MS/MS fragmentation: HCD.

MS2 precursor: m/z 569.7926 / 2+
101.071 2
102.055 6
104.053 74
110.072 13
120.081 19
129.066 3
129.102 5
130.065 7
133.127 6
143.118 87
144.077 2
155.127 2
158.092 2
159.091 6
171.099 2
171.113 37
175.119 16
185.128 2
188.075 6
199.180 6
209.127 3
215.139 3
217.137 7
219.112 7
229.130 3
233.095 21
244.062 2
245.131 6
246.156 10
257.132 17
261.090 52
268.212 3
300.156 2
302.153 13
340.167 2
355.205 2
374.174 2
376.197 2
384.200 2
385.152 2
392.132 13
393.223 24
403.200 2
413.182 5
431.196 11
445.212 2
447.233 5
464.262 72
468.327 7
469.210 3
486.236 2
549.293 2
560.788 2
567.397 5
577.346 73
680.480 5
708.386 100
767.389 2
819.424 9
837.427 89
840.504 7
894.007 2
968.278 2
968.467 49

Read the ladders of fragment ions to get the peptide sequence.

Neutral mass 1137.571 Da (precursor m/z 569.7926, 2+).

y ions, from the C-terminus, starting at water plus a proton (19.018):
y1 175.119: +156.101 = R
y2 246.156: +71.037 = A
y3 393.223: +147.067 = F
y4 464.262: +71.039 = A
y5 577.346: +113.084 = L/I
y6 708.386: +131.040 = M
y7 837.427: +129.041 = E
y8 968.467: +131.040 = M
Difference between MH+ and the last y ion: 170.11 = a gap, perhaps A + V, or G + L/I

b series, reading in from the N-terminus, initial value a proton (1.007):
b2 171.113: +170.106 = a gap, perhaps A + V, or G + L/I
b3 302.153: +131.040 = M
b4 431.196: +129.043 = E

These singly charged ions give only part of the sequence: <170.106>MEMLAFAR. I and L are not distinguished.

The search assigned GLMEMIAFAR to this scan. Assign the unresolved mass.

170.106: GL, 170.106 by calculation
The peptide's calculated mass is 1137.567 Da.

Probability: 99%
Interpreted peaks:
175.119	y1
246.156	y2
393.223	y3
464.262	y4
577.346	y5
708.386	y6
837.427	y7
968.467	y8
171.113	b2
302.153	b3
431.196	b4
158.092	y1-NH3
229.130	y2-NH3
376.197	y3-NH3
447.233	y4-NH3
819.424	y7-H2O
413.182	b4-H2O
143.118	a2
403.200	a4
560.788	parent-H2O++
185.128	int(IA)
217.137	int(LM-CO)
219.112	int(AF)
233.095	int(ME-CO)
245.131	int(LM)
261.090	int(ME)
374.174	int(LME)
392.132	int(MEM)
445.212	int(EMIA)
102.055	Imm-E
104.053	Imm-M
120.081	Imm-F